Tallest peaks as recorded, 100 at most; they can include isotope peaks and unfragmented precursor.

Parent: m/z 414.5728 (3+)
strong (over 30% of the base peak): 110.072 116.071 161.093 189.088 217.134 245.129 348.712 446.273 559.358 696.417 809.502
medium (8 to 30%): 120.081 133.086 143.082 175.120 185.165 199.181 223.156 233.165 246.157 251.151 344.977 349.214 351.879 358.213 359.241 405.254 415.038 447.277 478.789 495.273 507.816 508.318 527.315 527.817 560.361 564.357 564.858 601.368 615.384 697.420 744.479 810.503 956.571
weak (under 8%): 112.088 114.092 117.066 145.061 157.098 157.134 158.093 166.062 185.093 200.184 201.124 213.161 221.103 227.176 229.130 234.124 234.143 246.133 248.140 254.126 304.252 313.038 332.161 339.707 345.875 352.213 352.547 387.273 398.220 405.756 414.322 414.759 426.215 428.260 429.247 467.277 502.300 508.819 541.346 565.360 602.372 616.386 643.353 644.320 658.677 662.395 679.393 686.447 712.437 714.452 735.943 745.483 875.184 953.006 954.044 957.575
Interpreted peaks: y1 +R at 175.120; y2 +A at 246.157; y3 +I at 359.241; y4 +S at 446.273; y5 +L at 559.358; y6 +H at 696.417; y6 2+ at 348.712; y7 +I at 809.502; y7 2+ at 405.254; y8 +F at 956.571; y8 2+ at 478.789; y9 2+ +P at 527.315; y9 3+ at 351.879; b2 +TS at 189.088; y1-NH3 at 158.093; y2-NH3 at 229.130; y4-H2O at 428.260; y4-NH3 at 429.247; y5-H2O at 541.346; y6-NH3 at 679.393; y6-H2O 2+ at 339.707; a2 at 161.093; internal-SP-CO at 157.098; internal-SP at 185.093; internal-LS at 201.124; internal-PF-CO at 217.134; internal-IH-CO at 223.156; internal-PF at 245.129; internal-IH at 251.151; internal-SPF at 332.161; internal-PFI at 358.213; internal-FIH at 398.220; internal-PFIH at 495.273; H immonium at 110.072; R-NH3 immonium at 112.088; F immonium at 120.081; internal-PF M+1 at 246.133; y6 2+ M+1 at 349.214; y9 3+ M+1 at 352.213; y9 3+ M+2 at 352.547; y7 2+ M+1 at 405.756; y4 M+1 at 447.277; y9 2+ M+1 at 527.817; y5 M+1 at 560.361; y6 M+1 at 697.420; y7 M+1 at 810.503; y8 M+1 at 957.575
Top hit: TSPFIHLSIAR (confidence 99%)
Modifications: none | Chemical formula: C57H92N16O15 | Calculated mass: 1240.6928 Da | Precursor mass error: +3.0 ppm | Share of listed intensity explained: 71%

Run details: Source organism: Homo sapiens. Sample conditions: strain: HEK293; material: cells; fraction: 12. Protease for the digest: trypsin. Precursor fragmentation: HCD.